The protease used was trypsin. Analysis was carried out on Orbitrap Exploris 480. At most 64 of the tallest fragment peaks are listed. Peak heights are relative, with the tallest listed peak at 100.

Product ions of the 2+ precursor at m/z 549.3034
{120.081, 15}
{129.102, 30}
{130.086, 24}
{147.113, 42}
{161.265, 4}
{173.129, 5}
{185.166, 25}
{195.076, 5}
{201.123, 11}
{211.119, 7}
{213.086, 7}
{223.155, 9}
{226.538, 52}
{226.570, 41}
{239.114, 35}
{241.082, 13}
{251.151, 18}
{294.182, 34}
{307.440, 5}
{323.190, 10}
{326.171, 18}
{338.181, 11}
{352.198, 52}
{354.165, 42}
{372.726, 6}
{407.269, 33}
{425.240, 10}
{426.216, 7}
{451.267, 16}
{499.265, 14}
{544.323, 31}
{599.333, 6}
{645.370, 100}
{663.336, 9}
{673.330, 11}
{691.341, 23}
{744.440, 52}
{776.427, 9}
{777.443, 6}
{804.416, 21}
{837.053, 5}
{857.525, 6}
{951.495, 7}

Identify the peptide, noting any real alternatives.
[Gln->pyro-Glu]-QELVTHLFK, 99%

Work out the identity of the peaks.
147.113 = y1, 294.182 = y2, 407.269 = y3, 544.323 = y4, 645.370 = y5, 323.190 = y5^2, 744.440 = y6, 372.726 = y6^2, 857.525 = y7, 241.082 = b2, 354.165 = b3, 691.341 = b6, 804.416 = b7, 951.495 = b8, 129.102 = y1-H2O, 130.086 = y1-NH3, 673.330 = b6-H2O, 213.086 = a2, 326.171 = a3, 776.427 = a7, 173.129 = internal-VT-CO, 201.123 = internal-VT, 211.119 = internal-TH-CO, 223.155 = internal-HL-CO, 239.114 = internal-TH, 251.151 = internal-HL, 338.181 = internal-VTH, 352.198 = internal-THL, 451.267 = internal-LVTH, 499.265 = internal-THLF, 120.081 = immonium F

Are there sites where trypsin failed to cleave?
None present.

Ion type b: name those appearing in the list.
b2, b3, b6, b7 and b8.

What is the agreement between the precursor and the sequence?
+0.5 ppm, based on a calculated m/z of 549.3031.

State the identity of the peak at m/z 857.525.
m/z 857.525: y7, the last 7 residues (LVTHLFK), charge 1+.